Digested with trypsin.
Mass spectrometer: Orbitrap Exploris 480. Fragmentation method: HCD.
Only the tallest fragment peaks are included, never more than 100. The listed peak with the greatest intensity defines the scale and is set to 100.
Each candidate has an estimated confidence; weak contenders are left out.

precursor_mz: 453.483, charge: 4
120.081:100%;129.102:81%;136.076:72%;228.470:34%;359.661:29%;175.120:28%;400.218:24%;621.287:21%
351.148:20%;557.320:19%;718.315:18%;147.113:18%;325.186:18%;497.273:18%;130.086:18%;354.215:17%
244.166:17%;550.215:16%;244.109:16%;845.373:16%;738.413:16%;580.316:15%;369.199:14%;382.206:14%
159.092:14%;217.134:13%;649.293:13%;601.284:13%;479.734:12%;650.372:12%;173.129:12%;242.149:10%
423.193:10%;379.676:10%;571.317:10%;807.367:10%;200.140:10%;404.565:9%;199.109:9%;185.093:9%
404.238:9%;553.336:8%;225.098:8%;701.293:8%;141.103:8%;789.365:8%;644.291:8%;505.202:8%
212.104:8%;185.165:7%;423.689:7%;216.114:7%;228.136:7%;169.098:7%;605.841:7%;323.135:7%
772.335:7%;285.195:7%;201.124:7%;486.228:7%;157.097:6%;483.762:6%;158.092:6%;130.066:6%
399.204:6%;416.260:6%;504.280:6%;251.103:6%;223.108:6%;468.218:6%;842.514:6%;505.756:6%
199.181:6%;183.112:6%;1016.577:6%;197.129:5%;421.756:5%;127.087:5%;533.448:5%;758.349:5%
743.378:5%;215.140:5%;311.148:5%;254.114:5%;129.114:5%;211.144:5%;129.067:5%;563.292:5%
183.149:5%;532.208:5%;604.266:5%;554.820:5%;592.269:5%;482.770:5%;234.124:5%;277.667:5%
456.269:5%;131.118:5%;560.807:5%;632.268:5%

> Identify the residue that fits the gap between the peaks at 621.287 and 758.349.
A gap of 137.062 fits histidine (H), residue mass 137.059.

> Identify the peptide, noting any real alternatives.
1) KGVDPIGWISHHDGHR: 99%

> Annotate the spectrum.
y1 at 175.120 | y3 at 369.199 | y5 at 621.287 | y5++ at 311.148 | y6 at 758.349 | y6++ at 379.676 | y7 at 845.373 | y7++ at 423.193 | y8++ at 479.734 | y10++ at 601.284 | b3 at 285.195 | b4 at 400.218 | b5 at 497.273 | y1-NH3 at 158.092 | y5-NH3 at 604.266 | b2-NH3 at 169.098 | b4-H2O at 382.206 | b7-H2O++ at 325.186 | Imm-R at 129.114 | Imm-W at 159.092

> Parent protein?
Zinc finger protein 226 (ZNF226, Q9NYT6), residues 201 to 216.